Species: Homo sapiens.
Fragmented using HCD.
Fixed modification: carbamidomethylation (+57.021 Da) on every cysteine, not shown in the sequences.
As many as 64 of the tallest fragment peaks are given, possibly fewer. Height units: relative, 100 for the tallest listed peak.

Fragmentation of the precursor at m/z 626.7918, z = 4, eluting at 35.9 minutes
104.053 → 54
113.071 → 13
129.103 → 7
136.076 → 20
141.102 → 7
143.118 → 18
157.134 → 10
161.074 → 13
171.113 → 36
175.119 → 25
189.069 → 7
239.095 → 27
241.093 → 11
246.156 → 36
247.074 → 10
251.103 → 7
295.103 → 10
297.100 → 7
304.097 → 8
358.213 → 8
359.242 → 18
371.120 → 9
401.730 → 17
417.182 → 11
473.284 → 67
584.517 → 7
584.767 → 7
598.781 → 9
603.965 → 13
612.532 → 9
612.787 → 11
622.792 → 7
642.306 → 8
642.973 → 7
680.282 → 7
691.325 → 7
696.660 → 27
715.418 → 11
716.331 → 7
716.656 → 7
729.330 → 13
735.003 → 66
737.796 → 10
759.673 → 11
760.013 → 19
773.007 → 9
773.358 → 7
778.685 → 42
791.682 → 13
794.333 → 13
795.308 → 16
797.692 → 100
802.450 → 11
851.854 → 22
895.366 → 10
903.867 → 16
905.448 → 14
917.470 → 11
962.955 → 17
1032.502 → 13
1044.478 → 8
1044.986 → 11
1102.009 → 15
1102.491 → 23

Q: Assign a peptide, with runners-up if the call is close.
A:
  LGMDYDGRPHCGLDDSKN[+0.9840]IARI [fairly high, 90%]

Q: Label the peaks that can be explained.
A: {"797.692": "y21^3", "735.003": "y19^3", "104.053": "immonium M", "778.685": "y20^3", "171.113": "b2", "696.660": "y18^3", "851.854": "b15^2", "136.076": "immonium Y", "359.242": "y3", "143.118": "a2", "962.955": "y17^2", "1102.009": "y19^2", "905.448": "y16^2", "603.965": "y16^3", "161.074": "int(GM-CO)", "791.682": "b21^3", "794.333": "b14^2", "417.182": "b4", "1044.986": "y18^2+i", "895.366": "b16^2", "247.074": "int(MD)", "642.306": "y17^3", "304.097": "int(GMD)", "1044.478": "y18^2", "189.069": "int(GM)", "680.282": "b12^2"}

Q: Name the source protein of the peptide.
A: 3'-5' exoribonuclease 1 (ERI1, Q8IV48), residues 284 to 305.

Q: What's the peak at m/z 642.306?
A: The peak at m/z 642.306 is assigned to y17^3, which represents the last 17 residues (DGRPHCGLDDSKNIARI), charge 3+.

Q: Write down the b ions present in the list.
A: b2, b4, b12, b14, b15, b16 and b21.